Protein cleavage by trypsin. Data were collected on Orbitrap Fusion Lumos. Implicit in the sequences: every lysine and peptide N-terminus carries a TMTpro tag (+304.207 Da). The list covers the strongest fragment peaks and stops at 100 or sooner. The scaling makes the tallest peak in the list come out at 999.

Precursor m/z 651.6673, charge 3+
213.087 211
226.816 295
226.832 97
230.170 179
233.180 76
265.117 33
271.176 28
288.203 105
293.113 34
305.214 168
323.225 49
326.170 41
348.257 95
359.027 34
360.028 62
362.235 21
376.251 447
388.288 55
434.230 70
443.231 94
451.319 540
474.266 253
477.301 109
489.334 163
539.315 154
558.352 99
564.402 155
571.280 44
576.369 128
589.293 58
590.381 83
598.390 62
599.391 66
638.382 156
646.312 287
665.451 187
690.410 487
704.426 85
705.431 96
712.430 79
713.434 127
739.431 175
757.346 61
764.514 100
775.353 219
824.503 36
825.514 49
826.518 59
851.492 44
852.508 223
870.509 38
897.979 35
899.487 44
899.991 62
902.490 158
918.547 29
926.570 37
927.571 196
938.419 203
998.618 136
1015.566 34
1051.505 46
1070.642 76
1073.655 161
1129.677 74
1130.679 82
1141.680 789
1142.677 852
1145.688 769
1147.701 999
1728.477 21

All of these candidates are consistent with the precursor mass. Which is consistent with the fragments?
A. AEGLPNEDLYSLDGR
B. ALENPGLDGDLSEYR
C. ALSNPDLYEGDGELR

Answer: C

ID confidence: confident, 99%
Interpreted peaks:
mz,ion
271.176,y2-NH3
288.203,y2
305.214,cleaved tag
326.170,internal PDL
348.257,a1
376.251,b1
474.266,y4
489.334,b2
558.352,b3-H2O
571.280,y5-H2O
576.369,b3
589.293,y5
646.312,y6
690.410,b4
757.346,y7-H2O
775.353,y7
902.490,b6
938.419,y8
1015.566,b7
1051.505,y9